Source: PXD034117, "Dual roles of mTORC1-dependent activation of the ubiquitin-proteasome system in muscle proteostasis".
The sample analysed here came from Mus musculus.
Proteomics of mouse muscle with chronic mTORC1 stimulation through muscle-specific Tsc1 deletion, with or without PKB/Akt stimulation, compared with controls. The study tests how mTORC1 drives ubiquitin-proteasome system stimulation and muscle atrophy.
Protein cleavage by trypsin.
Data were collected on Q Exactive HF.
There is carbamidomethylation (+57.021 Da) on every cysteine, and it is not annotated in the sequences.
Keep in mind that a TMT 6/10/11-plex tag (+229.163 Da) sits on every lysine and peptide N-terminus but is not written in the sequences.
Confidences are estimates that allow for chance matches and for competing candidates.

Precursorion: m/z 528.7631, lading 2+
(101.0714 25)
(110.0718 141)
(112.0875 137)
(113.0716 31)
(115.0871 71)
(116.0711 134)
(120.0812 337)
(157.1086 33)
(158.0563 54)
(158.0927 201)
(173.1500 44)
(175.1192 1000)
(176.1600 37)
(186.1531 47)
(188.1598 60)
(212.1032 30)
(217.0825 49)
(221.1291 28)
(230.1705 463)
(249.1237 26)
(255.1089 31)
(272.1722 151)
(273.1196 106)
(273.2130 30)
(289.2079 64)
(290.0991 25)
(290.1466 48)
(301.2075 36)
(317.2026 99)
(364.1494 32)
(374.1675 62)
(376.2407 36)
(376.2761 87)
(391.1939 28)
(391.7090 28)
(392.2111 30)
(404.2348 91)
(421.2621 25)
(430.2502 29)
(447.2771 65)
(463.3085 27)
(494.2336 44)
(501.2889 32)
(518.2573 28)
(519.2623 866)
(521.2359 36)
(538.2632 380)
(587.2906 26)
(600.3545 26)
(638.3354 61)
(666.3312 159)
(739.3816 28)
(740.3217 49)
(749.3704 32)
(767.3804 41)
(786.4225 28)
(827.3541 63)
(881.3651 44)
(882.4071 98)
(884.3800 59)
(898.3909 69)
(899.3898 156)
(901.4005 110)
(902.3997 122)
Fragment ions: 175.12: y1, 519.26: b3, 230.17: intact tag, 538.26: y4, 120.08: Imm-F, 158.09: y1-17, 666.33: b4, 112.09: Imm-R-17, 273.12: y2-17, 317.20: b1, 882.41: b6, 404.23: b2, 289.21: a1, 374.17: y3-17, 638.34: a4, 217.08: internal-TD, 740.32: y6, 290.15: y2, 767.38: b5, 521.24: y4-17, 376.24: a2, 157.11: y1-18, 749.37: b5-18, 364.15: internal-DFT, 391.19: y3, 739.38: a5, 221.13: internal-FT-28, 249.12: internal-FT
Possible peptides:
1. SSDFTDR (very high, 99%)
Calculated monoisotopic mass: 1055.5086 Da | Share of listed intensity explained: 69% | Backbone bonds with an ion: 6 of 6 | Source protein: Aquaporin-1 (Aqp1, Q02013) | Residues whose order the peaks leave open: none